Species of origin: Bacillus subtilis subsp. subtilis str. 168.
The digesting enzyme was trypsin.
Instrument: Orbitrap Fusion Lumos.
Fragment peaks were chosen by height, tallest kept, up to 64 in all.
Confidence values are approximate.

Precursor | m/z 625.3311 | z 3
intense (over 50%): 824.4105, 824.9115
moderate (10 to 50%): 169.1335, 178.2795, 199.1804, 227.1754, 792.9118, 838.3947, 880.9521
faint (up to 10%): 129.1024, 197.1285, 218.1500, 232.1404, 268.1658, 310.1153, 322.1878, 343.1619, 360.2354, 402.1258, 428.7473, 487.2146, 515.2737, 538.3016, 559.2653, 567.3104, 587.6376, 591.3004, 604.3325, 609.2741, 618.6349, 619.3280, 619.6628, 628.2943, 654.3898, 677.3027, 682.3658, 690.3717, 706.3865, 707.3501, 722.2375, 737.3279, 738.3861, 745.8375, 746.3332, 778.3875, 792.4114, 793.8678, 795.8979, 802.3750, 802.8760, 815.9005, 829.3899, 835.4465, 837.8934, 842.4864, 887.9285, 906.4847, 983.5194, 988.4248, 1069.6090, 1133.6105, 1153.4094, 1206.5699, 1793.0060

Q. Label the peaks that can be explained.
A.
360.2354 y3 +GRK
835.4465 y7
906.4847 y8 +A
1133.6105 y10 +NI
567.3104 y10(2+)
738.3861 y13(2+) +NDI
795.8979 y14(2+) +D
824.4105 y15(2+) +G
880.9521 y16(2+) +L
587.6376 y16(3+)
227.1754 b2 +IL
628.2943 b6
129.1024 y1-18
842.4864 y8-64
1069.6090 y10-64
706.3865 y13-64(2+)
792.4114 y15-64(2+)
815.9005 y15-17(2+)
838.3947 b8-17
199.1804 a2
619.3280 p-18(3+)
619.6628 p-17(3+)
343.1619 internal-NDI
402.1258 internal-GDND
792.9118 y15-64(2+)+i
824.9115 y15(2+)+i

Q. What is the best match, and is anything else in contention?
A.
1. ILGDNDINIATM[+15.9949]QVGRK, high, 99%